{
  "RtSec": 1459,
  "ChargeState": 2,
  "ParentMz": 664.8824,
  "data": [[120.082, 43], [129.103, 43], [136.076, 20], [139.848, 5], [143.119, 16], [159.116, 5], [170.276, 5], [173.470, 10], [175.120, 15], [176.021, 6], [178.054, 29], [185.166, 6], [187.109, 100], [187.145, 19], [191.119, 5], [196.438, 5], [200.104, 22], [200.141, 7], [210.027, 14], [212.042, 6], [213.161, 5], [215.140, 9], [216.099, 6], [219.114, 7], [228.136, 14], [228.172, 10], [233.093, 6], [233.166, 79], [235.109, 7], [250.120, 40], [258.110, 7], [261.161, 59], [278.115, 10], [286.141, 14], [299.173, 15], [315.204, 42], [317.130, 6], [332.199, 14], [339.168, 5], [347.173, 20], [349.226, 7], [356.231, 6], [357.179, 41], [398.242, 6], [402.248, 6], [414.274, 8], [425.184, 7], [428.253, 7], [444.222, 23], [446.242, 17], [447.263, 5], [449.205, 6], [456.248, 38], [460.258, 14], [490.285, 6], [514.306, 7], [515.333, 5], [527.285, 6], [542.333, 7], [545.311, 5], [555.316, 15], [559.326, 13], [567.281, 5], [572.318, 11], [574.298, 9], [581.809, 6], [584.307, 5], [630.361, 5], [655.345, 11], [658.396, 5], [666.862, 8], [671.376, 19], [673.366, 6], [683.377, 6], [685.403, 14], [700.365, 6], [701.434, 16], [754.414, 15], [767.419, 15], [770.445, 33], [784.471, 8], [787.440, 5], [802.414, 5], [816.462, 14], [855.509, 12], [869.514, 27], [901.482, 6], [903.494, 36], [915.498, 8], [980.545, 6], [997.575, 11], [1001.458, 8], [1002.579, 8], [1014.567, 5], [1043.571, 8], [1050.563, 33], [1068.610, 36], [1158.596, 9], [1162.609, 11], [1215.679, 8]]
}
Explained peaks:
187.109	y2+
315.204	y3+
414.274	y4+
542.333	y5+
671.376	y6+
770.445	y7+
869.514	y8+
997.575	y9+
1068.610	y10+
1215.679	y11+
261.161	b2+
332.199	b3+
460.258	b4+
559.326	b5+
658.396	b6+
787.440	b7+
915.498	b8+
1014.567	b9+
980.545	y9-NH3+
490.285	y9-H2O++
233.166	a2+
299.173	internal AQV
339.168	internal VEQ-H2O
347.173	internal FAQ
356.231	internal QVK
357.179	internal VEQ
398.242	internal AQVV
446.242	internal FAQV
456.248	internal QVVE
120.082	immonium F
Call: IFAQVVEQVKPA (99%)
Modified residues: none
Theoretical neutral mass: 1327.7500 Da
Mass error: +0.2 ppm
Backbone bonds with an ion: 10 of 11
Protein: Probable periplasmic serine endoprotease DegP-like (degP, Q1Q2D9)
Taxon: Kuenenia stuttgartiensis
Observed mass: 1327.750 Da
Order not shown by the fragments: P11-A12

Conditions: Source organism: Candidatus Kuenenia stuttgartensis. Recorded for this sample: run type: fraction series; strain: CSTR1; material: cell extract; extract: size exclusion fraction F18 (0.5 mL); fraction: F18. Digestion: trypsin. Spectra were acquired by HCD fragmentation; the instrument was Orbitrap Fusion.